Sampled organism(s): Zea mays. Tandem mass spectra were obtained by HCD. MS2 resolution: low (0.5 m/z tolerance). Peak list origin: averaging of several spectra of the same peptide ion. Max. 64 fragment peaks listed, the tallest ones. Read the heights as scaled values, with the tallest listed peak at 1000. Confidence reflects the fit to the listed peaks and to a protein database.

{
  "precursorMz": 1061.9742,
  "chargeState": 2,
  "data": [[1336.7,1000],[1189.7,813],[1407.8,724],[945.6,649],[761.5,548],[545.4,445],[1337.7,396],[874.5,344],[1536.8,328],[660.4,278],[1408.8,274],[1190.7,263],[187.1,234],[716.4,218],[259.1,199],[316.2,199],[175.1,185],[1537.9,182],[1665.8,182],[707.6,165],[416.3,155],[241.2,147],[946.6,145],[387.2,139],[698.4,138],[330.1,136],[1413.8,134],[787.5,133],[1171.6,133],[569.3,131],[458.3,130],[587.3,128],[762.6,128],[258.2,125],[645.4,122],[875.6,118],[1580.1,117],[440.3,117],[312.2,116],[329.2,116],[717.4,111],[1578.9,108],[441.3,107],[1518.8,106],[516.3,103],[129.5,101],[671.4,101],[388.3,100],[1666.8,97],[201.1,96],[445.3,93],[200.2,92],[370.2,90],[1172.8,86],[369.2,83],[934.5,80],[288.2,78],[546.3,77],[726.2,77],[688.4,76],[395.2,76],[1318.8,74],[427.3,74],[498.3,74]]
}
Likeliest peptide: AAGEEEEAFEDALTDEQLR (confidence 99%)
Mods: none | Molecular formula: C88H135N23O38 | Explained intensity: 78% | Order not fixed by the main ion series: A1-G3, E10-D11
Annotated peaks: 175.1 is y1 | 288.2 is y2 | 416.3 is y3 | 545.4 is y4 | 660.4 is y5 | 761.5 is y6 | 874.5 is y7 | 945.6 is y8 | 1189.7 is y10 | 1336.7 is y11 | 1407.8 is y12 | 1536.8 is y13 | 1665.8 is y14 | 200.2 is b3 | 329.2 is b4 | 458.3 is b5 | 587.3 is b6 | 716.4 is b7 | 787.5 is b8 | 934.5 is b9 | 1578.9 is b15 | 1171.6 is y10-H2O | 1318.8 is y11-H2O | 1518.8 is y13-H2O | 312.2 is b4-NH3 | 440.3 is b5-H2O | 569.3 is b6-H2O | 698.4 is b7-H2O | 688.4 is a7 | 546.3 is y4 iso1 | 717.4 is b7 iso1 | 762.6 is y6 iso1 | 875.6 is y7 iso1 | 946.6 is y8 iso1 | 1172.8 is y10-H2O iso1 | 1190.7 is y10 iso1 | 1337.7 is y11 iso1 | 1408.8 is y12 iso1 | 1537.9 is y13 iso1 | 1580.1 is b15 iso1 | 1666.8 is y14 iso1